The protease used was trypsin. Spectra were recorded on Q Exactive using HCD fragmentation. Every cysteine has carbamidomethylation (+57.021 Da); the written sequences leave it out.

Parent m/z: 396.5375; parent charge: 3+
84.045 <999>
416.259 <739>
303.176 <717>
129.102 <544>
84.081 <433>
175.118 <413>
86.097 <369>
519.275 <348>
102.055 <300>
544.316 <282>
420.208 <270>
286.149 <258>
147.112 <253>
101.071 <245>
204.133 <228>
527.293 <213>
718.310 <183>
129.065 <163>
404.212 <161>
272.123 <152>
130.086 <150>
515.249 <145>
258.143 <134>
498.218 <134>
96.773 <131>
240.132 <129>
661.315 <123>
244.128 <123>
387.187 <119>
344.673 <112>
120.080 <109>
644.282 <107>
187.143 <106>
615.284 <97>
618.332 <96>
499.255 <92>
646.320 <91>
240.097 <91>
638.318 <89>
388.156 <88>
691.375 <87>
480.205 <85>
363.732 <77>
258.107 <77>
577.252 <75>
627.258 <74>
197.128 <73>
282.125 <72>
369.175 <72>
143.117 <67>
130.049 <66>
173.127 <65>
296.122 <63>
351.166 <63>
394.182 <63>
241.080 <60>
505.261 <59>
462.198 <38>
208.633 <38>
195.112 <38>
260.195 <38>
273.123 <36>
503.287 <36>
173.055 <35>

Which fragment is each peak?
175.118 y1+ +R | 303.176 y2+ +Q | 416.259 y3+ +L | 208.633 y3++ | 544.316 y4+ +Q | 258.143 b2+ +KE | 387.187 b3+ +E | 644.282 b5+ +QE | 286.149 y2-NH3+ | 527.293 y4-NH3+ | 240.132 b2-H2O+ | 369.175 b3-H2O+ | 498.218 b4-NH3+ | 627.258 b5-NH3+ | 84.045 Imm-E-H2O | 84.081 Imm-K-NH3 | 86.097 Imm-L/I | 101.071 Imm-Q | 102.055 Imm-E

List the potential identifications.
KEEQEQLQR [0.99]

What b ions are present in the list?
b2, b3 and b5.

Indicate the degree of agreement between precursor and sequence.
The calculated m/z is 396.5387, so the error is -3.0 ppm.

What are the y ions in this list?
y1, y2, y3 and y4.

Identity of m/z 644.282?
You are looking at b5+ at m/z 644.282, which corresponds to the first 5 residues (KEEQE), charge 1+.